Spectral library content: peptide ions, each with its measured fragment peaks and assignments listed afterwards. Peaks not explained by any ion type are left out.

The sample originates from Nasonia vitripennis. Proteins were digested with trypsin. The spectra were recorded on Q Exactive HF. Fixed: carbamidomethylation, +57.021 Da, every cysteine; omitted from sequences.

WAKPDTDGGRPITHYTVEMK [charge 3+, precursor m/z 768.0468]
picco 159.091: 11 imm W
picco 200.139: 12 AK internal
picco 230.128: 11 a2
picco 258.123: 11 b2
picco 278.153: 17 y2
picco 369.190: 8 b3-NH3
picco 386.217: 5 b3
picco 389.184: 6 y3-H2O
picco 407.195: 5 y3
picco 506.264: 4 y4
picco 607.310: 6 y5
picco 639.642: 4 y17^3+
picco 682.341: 17 y18^3+
picco 736.369: 2 y13-NH3^2+
picco 744.883: 17 y13^2+
picco 762.377: 8 prec-NH3^3+
picco 770.374: 4 y6
picco 802.397: 2 y14^2+
picco 814.365: 4 b7
picco 848.419: 2 b15^2+
picco 852.920: 13 y15^2+
picco 910.434: 6 y16^2+
picco 949.957: 8 y17-H2O^2+
picco 950.451: 15 y17-NH3^2+
picco 958.961: 100 y17^2+
picco 1012.993: 6 b18^2+
picco 1023.005: 8 y18^2+
picco 1023.509: 12 y18^2+ isotope
picco 1058.526: 5 y19^2+
picco 1059.026: 8 y19^2+ isotope
picco 1218.622: 4 y10
Probability: 99%

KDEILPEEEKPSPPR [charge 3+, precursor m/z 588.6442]
picco 157.096: 6 PS-CO internal
picco 175.119: 14 y1
picco 185.091: 6 PS internal
picco 226.118: 7 b2-H2O
picco 227.101: 8 b2-NH3
picco 244.129: 8 b2
picco 245.076: 10 DE internal
picco 277.157: 10 y5^2+
picco 341.210: 6 y6^2+
picco 356.144: 10 b3-NH3
picco 358.160: 15 DEI internal
picco 369.226: 9 y3
picco 456.256: 7 y4
picco 469.228: 5 b4-NH3
picco 470.245: 6 y8^2+
picco 485.186: 10 PEEE internal
picco 486.254: 6 b4
picco 553.308: 100 y5
picco 582.968: 12 prec-NH3^3+
picco 583.296: 48 y10^2+
picco 599.342: 18 b5
picco 613.281: 13 PEEEK internal
picco 639.836: 14 y11^2+
picco 681.406: 7 y6
picco 760.893: 7 y13^2+
picco 810.443: 6 y7
picco 818.415: 11 y14^2+
picco 825.435: 6 b7
picco 954.480: 5 b8
picco 1083.520: 10 b9
picco 1165.583: 22 y10
Probability: 99%

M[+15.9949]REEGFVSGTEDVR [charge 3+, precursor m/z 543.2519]
picco 120.081: 45 imm F
picco 175.118: 17 y1
picco 257.161: 3 y2-NH3
picco 274.187: 53 y2
picco 301.150: 3 y5-H2O^2+
picco 373.178: 12 y7-H2O^2+
picco 389.212: 8 y3
picco 518.254: 13 y4
picco 555.250: 3 b5-CH4SO
picco 562.227: 3 b4
picco 619.253: 19 b5
picco 658.315: 8 y6-H2O
picco 676.325: 32 y6
picco 702.313: 15 b6-CH4SO
picco 738.324: 13 a6
picco 745.342: 19 y7-H2O
picco 763.355: 77 y7
picco 766.318: 100 b6
picco 801.390: 4 b7-CH4SO
picco 837.390: 7 a7
picco 862.422: 3 y8
picco 865.383: 24 b7
Probability: 99%

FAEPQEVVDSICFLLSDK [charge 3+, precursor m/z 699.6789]
picco 147.113: 16 y1
picco 173.128: 11 SI-CO internal
picco 191.118: 15 a2
picco 201.123: 9 SI internal
picco 215.102: 9 VD internal
picco 219.112: 20 b2
picco 226.118: 23 PQ internal
picco 229.116: 3 EV internal
picco 258.108: 4 QE internal
picco 261.158: 3 FL internal
picco 262.140: 14 y2
picco 280.110: 9 CF-CO internal
picco 298.140: 3 AEP internal
picco 308.105: 12 CF internal
picco 337.149: 3 EPQ-H2O internal
picco 348.154: 10 b3
picco 349.171: 42 y3
picco 355.160: 31 EPQ internal
picco 357.173: 3 QEV internal
picco 421.191: 21 ICF internal
picco 441.721: 9 y7^2+
picco 454.228: 26 PQEV internal
picco 462.256: 35 y4
picco 534.271: 7 ICFL internal
picco 573.267: 8 b5
picco 575.339: 22 y5
picco 668.323: 15 PQEVVD internal
picco 684.309: 3 b6-H2O
picco 702.306: 44 b6
picco 722.409: 43 y6
picco 773.379: 3 a7
picco 783.362: 6 b7-H2O
picco 784.350: 4 b7-NH3
picco 801.375: 41 b7
picco 864.420: 4 y7-H2O
picco 865.413: 7 y7-NH3
picco 882.438: 100 y7
picco 900.439: 11 b8
picco 995.515: 14 y8
picco 1015.475: 8 b9
picco 1082.557: 22 y9
picco 1084.495: 13 b10-H2O
picco 1102.498: 11 b10
picco 1179.569: 4 y10-H2O
picco 1197.586: 43 y10
picco 1296.656: 14 y11
Probability: 99%